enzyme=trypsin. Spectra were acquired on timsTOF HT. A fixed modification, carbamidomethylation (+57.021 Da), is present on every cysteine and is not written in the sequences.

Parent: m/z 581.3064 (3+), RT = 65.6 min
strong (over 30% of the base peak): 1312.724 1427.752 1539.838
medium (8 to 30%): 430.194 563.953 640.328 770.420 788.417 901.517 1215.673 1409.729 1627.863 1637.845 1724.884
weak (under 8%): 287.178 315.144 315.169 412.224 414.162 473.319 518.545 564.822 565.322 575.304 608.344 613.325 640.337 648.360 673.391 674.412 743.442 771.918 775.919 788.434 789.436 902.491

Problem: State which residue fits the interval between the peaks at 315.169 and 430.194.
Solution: It works out to 115.025, which fits aspartate (D) (residue mass 115.027).

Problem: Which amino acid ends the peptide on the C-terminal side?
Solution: The residue is lysine (K).

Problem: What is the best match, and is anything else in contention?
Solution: NSLDPSNILDAEGIRK
How sure: confident

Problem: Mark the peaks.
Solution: b3 at 315.17 | int. DPSN at 414.16 | b4 at 430.19 | y4 at 473.32 | y10++ at 564.82 | y10++ isotope at 565.32 | prec-H2O+++ at 575.30 | y11++ at 608.34 | int. PSNILD at 640.33 | y12-NH3++ at 648.36 | y6 at 673.39 | y7-H2O at 770.42 | y7 at 788.43 | y8 at 901.52 | y11 at 1215.67 | y12 at 1312.72 | y13-H2O at 1409.73 | y13 at 1427.75 | y15 at 1627.86